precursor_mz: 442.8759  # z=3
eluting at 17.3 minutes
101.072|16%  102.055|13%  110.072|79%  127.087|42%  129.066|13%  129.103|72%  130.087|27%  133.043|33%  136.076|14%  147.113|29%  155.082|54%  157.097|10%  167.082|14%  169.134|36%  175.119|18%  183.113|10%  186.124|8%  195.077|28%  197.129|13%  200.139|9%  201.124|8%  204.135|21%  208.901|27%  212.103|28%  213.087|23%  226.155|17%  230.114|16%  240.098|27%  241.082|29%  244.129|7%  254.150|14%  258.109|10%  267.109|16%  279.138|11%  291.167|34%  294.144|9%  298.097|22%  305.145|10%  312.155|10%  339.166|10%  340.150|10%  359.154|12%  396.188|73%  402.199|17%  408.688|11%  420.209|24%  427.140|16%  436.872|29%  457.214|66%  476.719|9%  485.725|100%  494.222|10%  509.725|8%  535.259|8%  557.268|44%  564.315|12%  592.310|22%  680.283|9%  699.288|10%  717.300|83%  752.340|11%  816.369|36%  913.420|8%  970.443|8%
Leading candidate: QEVGPVC(+57.02)HESGK (confidence 0.99)
Mods: carbamidomethylation on C7
Elemental formula: C54H87N17O20S
Monoisotopic mass: 1325.6034 Da
Explained intensity: 83%
Bond coverage: 10 of 11
Matched peaks:
* 101.072 = a1
* 102.055 = imm(E)
* 110.072 = imm(H)
* 127.087 = GP-CO internal
* 129.103 = y1-H2O
* 130.087 = y1-NH3
* 133.043 = imm(C(cam))
* 147.113 = y1
* 155.082 = GP internal
* 157.097 = VG internal
* 169.134 = PV-CO internal
* 186.124 = y2-H2O
* 197.129 = PV internal
* 204.135 = y2
* 230.114 = a2
* 240.098 = b2-H2O
* 241.082 = b2-NH3
* 254.150 = VGP internal
* 258.109 = b2
* 267.109 = HE internal
* 279.138 = y5++
* 291.167 = y3
* 298.097 = C(+57.02)H internal
* 339.166 = b3-H2O
* 340.150 = b3-NH3
* 359.154 = y6++
* 396.188 = b4-H2O
* 402.199 = y4-H2O
* 408.688 = y7++
* 420.209 = y4
* 427.140 = C(+57.02)HE internal
* 436.872 = precursor-H2O+++
* 457.214 = y8++
* 476.719 = y9-H2O++
* 485.725 = y9++
* 494.222 = b5-NH3
* 509.725 = b9-H2O++
* 535.259 = y10++
* 557.268 = y5
* 592.310 = b6-H2O
* 699.288 = y6-H2O
* 717.300 = y6
* 752.340 = b7-H2O
* 816.369 = y7
* 913.420 = y8
* 970.443 = y9

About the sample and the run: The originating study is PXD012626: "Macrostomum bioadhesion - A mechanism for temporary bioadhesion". The sample was obtained from Macrostomum lignano. Sample conditions: strain: DV1; material: tail tissue; extract: deglycosylated. Proteins were cut into peptides with trypsin. Acquired on Q Exactive with HCD.